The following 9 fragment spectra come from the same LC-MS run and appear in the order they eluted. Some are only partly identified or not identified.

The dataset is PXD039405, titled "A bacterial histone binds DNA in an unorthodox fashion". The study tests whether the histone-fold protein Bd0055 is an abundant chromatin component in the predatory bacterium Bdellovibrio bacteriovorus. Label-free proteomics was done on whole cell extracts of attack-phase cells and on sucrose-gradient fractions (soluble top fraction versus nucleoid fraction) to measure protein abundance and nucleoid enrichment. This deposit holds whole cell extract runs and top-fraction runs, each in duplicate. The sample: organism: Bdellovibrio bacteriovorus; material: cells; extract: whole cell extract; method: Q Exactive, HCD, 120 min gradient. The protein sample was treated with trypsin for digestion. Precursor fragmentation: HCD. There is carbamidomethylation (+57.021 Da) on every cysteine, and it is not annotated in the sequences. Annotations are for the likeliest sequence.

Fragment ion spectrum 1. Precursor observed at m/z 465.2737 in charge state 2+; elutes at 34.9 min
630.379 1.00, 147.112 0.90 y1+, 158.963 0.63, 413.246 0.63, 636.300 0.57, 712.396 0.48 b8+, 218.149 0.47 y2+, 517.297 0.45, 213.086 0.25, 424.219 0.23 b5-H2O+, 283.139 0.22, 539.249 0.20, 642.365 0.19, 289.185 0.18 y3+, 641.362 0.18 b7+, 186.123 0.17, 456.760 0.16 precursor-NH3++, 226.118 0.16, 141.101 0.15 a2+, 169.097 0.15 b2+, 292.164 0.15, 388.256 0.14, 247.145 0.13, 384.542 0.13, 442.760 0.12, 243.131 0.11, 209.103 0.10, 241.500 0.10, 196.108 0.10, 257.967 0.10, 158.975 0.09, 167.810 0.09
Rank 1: APTATKAAAK (confidence 0.30)

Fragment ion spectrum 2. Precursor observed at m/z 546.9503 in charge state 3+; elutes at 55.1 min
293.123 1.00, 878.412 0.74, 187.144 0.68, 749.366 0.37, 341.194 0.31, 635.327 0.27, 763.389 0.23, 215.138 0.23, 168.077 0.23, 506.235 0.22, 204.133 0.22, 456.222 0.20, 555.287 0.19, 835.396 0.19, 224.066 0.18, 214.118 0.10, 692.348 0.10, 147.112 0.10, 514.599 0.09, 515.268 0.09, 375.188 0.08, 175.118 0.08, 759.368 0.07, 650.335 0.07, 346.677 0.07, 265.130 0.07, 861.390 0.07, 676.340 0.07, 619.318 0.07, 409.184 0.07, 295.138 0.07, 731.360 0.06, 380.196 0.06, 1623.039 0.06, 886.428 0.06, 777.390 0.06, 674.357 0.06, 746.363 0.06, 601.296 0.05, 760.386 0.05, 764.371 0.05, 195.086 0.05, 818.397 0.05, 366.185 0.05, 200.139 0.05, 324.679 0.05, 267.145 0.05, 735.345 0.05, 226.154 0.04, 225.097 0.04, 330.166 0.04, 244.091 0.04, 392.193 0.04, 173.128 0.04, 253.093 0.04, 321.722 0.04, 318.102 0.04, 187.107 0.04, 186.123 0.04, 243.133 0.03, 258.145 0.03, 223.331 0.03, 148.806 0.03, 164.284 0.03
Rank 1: no reliable match

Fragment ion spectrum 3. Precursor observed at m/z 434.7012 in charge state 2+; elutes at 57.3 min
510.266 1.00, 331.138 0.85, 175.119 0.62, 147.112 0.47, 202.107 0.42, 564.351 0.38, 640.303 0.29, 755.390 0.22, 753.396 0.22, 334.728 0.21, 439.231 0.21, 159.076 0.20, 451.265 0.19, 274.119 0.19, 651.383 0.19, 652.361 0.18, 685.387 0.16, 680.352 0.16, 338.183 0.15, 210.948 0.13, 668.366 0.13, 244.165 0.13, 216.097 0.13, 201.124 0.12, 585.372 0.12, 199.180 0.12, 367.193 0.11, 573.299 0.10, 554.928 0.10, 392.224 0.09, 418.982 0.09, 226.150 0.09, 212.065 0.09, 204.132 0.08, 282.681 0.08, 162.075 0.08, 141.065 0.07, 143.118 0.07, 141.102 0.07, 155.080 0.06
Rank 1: not identified

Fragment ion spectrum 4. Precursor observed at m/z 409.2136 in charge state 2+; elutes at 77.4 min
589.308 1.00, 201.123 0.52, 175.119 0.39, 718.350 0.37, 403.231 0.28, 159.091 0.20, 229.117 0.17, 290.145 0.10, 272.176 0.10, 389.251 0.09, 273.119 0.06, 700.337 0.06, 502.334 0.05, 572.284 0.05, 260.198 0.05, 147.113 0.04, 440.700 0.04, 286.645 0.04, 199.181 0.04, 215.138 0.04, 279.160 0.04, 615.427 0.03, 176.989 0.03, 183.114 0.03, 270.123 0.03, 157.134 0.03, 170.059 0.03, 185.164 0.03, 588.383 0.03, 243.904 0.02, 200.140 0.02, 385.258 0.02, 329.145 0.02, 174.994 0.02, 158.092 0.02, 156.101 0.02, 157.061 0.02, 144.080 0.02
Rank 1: unknown

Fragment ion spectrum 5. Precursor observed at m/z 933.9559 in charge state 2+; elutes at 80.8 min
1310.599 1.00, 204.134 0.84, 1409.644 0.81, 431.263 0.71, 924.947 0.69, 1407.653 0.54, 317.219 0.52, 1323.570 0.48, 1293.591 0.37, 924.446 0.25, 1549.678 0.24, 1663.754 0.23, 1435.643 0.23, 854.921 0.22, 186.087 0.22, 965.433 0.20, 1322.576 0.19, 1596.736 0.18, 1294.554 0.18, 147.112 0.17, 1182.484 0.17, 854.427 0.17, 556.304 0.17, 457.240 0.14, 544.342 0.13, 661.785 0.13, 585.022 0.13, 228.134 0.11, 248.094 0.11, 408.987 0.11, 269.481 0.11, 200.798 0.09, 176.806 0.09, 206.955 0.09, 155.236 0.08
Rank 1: no reliable match

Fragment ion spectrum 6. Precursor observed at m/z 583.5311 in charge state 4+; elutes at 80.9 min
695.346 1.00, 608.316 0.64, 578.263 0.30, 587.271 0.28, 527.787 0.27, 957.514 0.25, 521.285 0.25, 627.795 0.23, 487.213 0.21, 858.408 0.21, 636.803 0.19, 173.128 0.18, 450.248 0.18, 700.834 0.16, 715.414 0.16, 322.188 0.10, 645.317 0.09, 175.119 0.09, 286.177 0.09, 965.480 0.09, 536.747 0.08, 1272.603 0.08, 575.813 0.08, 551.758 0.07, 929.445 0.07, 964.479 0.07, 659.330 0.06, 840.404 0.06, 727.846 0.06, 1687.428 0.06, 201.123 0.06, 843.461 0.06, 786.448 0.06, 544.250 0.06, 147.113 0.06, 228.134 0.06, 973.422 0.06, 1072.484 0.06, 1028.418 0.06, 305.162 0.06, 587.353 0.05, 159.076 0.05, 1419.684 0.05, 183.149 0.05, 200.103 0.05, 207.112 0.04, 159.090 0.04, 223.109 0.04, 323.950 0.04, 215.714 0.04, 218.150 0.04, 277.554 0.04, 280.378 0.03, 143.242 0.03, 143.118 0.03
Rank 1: unknown

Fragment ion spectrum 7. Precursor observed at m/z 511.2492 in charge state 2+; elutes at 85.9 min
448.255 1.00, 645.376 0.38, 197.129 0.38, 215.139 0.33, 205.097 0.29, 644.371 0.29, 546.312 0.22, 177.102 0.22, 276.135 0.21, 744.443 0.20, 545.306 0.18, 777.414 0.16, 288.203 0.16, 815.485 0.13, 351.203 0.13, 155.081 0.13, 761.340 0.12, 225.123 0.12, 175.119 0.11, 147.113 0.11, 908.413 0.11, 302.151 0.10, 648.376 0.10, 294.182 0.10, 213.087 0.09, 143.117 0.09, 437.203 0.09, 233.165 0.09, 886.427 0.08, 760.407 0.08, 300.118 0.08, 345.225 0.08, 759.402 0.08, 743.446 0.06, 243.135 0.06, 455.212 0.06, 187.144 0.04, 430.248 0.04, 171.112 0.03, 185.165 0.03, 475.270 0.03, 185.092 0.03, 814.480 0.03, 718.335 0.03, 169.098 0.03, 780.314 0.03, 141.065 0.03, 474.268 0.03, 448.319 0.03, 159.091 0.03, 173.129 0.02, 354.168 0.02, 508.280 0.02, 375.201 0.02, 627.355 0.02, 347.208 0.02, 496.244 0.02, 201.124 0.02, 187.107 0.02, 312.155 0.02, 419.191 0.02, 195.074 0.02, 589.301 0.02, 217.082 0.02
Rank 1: no confident match
Several fragments fit a peptide of similar m/z: GFAVVAEAVR/2 at m/z 509.79, with 175.119 [y1+], 205.097 [b2+], 276.135 [b3+], 345.225 [y3+], 375.201 [b4+], 474.268 [b5+], 545.306 [b6+], 644.371 [y6+], 743.446 [y7+], 814.480 [y8+]

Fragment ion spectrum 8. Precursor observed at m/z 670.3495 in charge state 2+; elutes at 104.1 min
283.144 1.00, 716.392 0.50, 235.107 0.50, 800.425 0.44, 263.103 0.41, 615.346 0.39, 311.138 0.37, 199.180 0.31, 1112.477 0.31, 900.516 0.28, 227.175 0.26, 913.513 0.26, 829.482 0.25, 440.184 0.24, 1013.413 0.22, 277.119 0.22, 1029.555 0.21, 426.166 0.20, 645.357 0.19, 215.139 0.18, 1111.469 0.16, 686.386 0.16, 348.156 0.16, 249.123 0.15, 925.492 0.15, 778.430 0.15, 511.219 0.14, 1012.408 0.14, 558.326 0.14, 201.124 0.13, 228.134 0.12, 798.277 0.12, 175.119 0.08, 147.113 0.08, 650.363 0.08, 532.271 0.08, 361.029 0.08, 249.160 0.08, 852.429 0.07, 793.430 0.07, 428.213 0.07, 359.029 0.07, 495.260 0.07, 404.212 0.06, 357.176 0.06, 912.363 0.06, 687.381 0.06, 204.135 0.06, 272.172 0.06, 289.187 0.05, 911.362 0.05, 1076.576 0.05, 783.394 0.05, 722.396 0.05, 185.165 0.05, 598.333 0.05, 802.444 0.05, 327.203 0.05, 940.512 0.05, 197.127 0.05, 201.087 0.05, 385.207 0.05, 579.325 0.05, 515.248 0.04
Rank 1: unidentified

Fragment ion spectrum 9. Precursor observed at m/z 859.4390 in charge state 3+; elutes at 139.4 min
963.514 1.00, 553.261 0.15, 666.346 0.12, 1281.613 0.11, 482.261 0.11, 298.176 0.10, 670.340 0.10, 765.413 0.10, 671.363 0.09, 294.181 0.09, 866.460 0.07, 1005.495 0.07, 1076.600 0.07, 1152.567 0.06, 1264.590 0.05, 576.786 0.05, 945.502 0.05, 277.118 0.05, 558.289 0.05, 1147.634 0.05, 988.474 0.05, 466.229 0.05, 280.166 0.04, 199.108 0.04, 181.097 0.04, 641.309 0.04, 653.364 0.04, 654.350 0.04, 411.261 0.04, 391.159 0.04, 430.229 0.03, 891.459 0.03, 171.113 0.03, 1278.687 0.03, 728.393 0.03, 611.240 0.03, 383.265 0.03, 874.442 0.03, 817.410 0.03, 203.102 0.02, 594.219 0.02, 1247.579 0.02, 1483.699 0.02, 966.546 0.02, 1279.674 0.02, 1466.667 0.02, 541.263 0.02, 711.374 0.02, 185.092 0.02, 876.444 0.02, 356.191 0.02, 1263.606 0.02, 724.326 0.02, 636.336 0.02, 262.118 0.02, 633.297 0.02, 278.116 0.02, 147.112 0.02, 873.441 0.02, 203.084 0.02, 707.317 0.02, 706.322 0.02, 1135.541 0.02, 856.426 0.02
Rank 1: no confident match